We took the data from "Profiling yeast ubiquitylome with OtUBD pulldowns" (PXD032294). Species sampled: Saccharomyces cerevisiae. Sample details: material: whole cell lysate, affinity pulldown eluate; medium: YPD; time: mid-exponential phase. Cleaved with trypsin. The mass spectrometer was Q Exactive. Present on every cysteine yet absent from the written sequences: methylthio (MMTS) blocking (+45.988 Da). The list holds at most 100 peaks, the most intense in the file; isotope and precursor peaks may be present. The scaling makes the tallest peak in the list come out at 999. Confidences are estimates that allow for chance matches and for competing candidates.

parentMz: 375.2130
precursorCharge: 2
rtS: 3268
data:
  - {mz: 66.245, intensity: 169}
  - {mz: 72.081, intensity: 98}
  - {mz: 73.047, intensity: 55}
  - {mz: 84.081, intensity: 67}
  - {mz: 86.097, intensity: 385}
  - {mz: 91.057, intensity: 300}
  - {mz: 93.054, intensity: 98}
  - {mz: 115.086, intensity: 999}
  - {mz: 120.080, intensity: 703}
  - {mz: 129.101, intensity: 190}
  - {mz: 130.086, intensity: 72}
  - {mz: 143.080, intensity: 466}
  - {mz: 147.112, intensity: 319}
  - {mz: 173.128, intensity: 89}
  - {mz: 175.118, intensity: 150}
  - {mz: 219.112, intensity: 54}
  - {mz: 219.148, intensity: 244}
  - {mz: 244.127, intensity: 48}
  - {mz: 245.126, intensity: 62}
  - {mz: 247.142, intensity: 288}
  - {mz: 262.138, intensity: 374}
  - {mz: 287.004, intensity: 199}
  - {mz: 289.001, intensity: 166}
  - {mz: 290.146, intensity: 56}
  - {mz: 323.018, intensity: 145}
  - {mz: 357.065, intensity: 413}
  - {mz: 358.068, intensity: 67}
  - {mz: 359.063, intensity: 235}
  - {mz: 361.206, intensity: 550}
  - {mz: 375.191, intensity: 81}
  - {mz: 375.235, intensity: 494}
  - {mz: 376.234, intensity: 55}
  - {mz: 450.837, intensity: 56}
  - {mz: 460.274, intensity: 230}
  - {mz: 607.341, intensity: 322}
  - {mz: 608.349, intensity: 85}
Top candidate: AAFVVDK, 99%
Molecular formula: C35H56N8O10 | Explained intensity: 62% | Bond coverage: 5 of 6 | Source protein: Prohibitin-2 (PHB2, P50085) | Organism: Saccharomyces cerevisiae | Measured neutral mass: 748.411 Da | Order not shown by the fragments: none
Peak assignments: 72.08 imm(V), 84.08 imm(K-NH3), 115.09 a2, 120.08 imm(F), 129.10 y1-H2O, 130.09 y1-NH3, 143.08 b2, 147.11 y1, 219.11 int AF, 219.15 int FV-CO, 244.13 y2-H2O, 247.14 int FV, 262.14 y2, 290.15 b3, 361.21 y3, 460.27 y4, 607.34 y5, 608.35 y5 isotope